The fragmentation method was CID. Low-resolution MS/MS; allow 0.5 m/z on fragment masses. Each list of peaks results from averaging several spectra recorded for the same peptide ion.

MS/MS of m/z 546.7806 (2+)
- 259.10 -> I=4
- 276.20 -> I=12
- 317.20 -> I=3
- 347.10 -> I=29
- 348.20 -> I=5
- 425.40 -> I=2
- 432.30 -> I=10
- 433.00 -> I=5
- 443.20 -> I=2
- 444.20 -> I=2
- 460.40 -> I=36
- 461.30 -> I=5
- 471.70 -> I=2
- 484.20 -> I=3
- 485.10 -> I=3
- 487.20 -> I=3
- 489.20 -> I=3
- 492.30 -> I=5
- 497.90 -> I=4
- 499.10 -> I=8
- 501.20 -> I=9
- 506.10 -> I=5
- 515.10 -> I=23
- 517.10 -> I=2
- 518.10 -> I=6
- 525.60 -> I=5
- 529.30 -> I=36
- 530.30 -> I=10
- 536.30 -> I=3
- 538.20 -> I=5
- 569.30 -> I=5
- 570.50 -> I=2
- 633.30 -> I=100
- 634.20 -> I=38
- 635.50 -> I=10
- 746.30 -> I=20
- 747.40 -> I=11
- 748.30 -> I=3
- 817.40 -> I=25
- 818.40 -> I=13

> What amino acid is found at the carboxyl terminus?
R, arginine.

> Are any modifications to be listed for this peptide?
Yes, the peptide has oxidation on M1 and oxidation on M6.

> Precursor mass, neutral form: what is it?
Neutral mass = 2 × (m/z − 1.00728) = 1091.547 Da.

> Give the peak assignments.
536.30 [y4], 633.30 [y5], 317.20 [y5^2+], 746.30 [y6], 817.40 [y7], 276.20 [b2], 347.10 [b3], 460.40 [b4], 259.10 [b2-17], 443.20 [b4-17], 461.30 [b4 13C], 634.20 [y5 13C], 747.40 [y6 13C], 818.40 [y7 13C]

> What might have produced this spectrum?
M(ox)QAIPM(ox)TLR - 0.99

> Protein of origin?
Transcription elongation factor GreA (greA, P0A6W5), residues 1 to 9.

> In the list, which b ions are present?
b2, b3 and b4.

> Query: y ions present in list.
y4, y5, y6 and y7.

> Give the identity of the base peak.
Peak at m/z 633.30, assigned y5: the last 5 residues (PMTLR), charge 1+.